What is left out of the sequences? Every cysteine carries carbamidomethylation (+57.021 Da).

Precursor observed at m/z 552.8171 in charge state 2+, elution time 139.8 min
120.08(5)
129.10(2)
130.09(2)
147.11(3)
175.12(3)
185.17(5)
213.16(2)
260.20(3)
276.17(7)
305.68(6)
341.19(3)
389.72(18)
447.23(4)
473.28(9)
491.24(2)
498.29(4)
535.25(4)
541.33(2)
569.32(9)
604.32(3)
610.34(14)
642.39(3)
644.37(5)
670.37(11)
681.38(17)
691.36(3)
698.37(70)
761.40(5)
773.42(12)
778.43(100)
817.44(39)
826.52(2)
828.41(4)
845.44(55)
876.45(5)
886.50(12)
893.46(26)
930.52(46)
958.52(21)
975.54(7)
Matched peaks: 147.11: y1 +K; 260.20: y2 +L; 498.29: b4; 569.32: b5 +A; 698.37: b6 +E; 845.44: b7 +F; 958.52: b8 +L; 129.10: y1-H2O; 130.09: y1-NH3; 828.41: b7-NH3; 541.33: a5; 670.37: a6; 817.44: a7; 930.52: a8; 120.08: F immonium
Leading candidate: RMPLAEFLK (confidence 99%)
Molecular formula: C51H85N13O12S
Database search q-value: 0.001
Order not shown by the fragments: R1-L4

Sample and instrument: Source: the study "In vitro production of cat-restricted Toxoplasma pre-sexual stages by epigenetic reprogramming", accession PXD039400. Species listed for the study: Homo sapiens and Toxoplasma gondii RH. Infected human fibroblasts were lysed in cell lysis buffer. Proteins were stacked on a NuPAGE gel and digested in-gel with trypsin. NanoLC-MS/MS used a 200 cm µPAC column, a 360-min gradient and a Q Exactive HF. Conditions of this sample: strain: RH AP2XII-1 mAID / AP2XI-2 mAID; material: infected human foreskin fibroblast cells; genotype: AP2XII-1 and AP2XI-2 conditional double knockdown (auxin-inducible degron); treatment: indole-3-acetic acid (AP2 depletion); time: 48 h; medium: DMEM with 10% fetal bovine serum. The proteins had been digested by trypsin. The instrument used was Q Exactive HF.